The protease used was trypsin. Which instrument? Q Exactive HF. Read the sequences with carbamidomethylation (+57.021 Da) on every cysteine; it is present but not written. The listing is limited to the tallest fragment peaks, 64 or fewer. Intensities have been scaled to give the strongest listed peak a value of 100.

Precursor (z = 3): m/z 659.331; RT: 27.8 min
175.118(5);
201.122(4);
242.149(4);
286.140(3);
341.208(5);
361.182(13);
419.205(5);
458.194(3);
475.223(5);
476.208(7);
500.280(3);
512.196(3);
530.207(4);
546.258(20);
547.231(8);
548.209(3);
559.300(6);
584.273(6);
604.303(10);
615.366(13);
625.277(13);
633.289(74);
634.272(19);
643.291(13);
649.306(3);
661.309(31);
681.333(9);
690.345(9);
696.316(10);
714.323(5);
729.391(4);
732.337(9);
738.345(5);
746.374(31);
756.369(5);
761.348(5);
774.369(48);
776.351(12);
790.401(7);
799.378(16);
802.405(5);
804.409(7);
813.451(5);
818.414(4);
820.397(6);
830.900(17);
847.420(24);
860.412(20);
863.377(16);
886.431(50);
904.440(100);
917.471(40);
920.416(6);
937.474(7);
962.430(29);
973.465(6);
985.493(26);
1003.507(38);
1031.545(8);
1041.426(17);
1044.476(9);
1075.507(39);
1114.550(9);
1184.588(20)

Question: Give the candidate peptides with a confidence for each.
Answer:
- ISTTEEIAQVGTISANGER, 0.90

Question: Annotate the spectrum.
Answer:
mz,ion
904.440,y9
633.289,y6
886.431,y9-H2O
1003.507,y10
661.309,b6
746.374,y7
985.493,y10-H2O
847.420,y8
546.258,y5
1184.588,y12-H2O
361.182,y3
643.291,b6-H2O
1114.550,y11-NH3
973.465,b9
475.223,y4
175.118,y1
756.369,b7-H2O
201.122,b2
458.194,y4-NH3

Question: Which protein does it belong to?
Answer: Uncharacterized protein (PPAR00522_LOCUS16354, A0A7S0V829, Polytomella parva), residues 165 to 183.

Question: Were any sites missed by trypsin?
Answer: Zero.

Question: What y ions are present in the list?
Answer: y1, y3, y4, y5, y6, y7, y8, y9 and y10.

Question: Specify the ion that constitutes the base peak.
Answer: m/z 904.440: y9, the last 9 residues (GTISANGER), charge 1+.